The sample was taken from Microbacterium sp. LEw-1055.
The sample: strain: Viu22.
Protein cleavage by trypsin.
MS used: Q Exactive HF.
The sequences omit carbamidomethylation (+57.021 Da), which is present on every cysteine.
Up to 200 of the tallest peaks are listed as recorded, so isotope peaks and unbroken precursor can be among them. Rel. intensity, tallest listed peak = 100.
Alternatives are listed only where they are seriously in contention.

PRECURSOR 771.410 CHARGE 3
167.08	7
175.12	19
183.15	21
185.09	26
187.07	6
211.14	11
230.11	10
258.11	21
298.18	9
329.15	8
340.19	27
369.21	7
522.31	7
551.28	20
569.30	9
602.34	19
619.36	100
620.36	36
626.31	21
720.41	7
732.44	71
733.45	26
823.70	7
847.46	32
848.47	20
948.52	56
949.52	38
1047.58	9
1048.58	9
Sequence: GATPLEPSLAAADAVTDIPSFLR
Certainty: 90%
Mods: none | Calculated monoisotopic mass: 2311.2060 Da | Measured neutral mass: 2311.208 Da
Ion assignments: y5 (619.36); y6 (732.44); y8 (948.52); y8 M+1 (949.52); y5 M+1 (620.36); y7 (847.46); int. PLE (340.19); int. PS (185.09); y6 M+1 (733.45); int. PL-CO (183.15); int. AAD (258.11); b6-H2O (551.28); y7 M+1 (848.47); y1 (175.12); y5-NH3 (602.34); int. PL (211.14); b3 (230.11); y9 (1047.58); b6 (569.30); int. PSL (298.18); y9 M+1 (1048.58); int. AAAD (329.15); int. PSLA (369.21); y4 (522.31); int. PS-H2O (167.08); int. AD (187.07)